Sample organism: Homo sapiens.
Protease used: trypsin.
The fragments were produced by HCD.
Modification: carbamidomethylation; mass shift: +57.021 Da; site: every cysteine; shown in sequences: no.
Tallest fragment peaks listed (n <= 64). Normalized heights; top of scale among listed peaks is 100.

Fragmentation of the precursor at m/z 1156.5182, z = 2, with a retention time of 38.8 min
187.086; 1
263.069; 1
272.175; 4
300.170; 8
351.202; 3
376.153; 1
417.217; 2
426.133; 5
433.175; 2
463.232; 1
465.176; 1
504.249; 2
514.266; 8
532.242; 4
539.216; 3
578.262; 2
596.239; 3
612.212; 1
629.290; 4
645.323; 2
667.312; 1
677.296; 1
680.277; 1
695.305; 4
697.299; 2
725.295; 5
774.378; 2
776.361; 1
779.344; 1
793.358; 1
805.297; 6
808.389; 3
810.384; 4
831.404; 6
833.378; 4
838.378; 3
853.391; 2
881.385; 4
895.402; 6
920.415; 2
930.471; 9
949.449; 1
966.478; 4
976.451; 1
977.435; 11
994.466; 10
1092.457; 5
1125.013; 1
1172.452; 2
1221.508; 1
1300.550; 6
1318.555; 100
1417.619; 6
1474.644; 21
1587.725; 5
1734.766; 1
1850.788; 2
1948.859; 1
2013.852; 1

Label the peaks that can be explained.
351.202 [y3 +GFK]; 514.266 [y4 +Y]; 629.290 [y5 +D]; 776.361 [y6 +F]; 833.378 [y7 +G]; 920.415 [y8 +S]; 977.435 [y9 +G]; 1092.457 [y10 +D]; 1221.508 [y11 +E]; 1318.555 [y12 +P]; 1417.619 [y13 +V]; 1474.644 [y14 +G]; 1587.725 [y15 +L]; 1734.766 [y16 +M[Oxidation]]; 300.170 [b2 +LW]; 463.232 [b3 +Y]; 578.262 [b4 +D]; 725.295 [b5 +M[Oxidation]]; 838.378 [b6 +L]; 895.402 [b7 +G]; 994.466 [b8 +V]; 1300.550 [y12-18]; 1948.859 [y18-64]; 774.378 [b6-64]; 831.404 [b7-64]; 930.471 [b8-64]; 976.451 [b8-18]; 272.175 [a2]; 697.299 [a5]; 810.384 [a6]; 966.478 [a8]; 263.069 [int(DM[Oxidation])]; 376.153 [int(DM[Oxidation]L)]; 417.217 [int(M[Oxidation]LGV)]; 426.133 [int(YDM[Oxidation])]; 433.175 [int(DM[Oxidation]LG)]; 465.176 [int(WYD)]; 539.216 [int(YDM[Oxidation]L)]; 612.212 [int(WYDM[Oxidation])]

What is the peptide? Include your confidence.
LWYDM[Oxidation]LGVPEDGSGFDYGFK
Probability correct: 99%

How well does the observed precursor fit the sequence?
The theoretical m/z is 1156.5144, which gives an error of +3.2 ppm.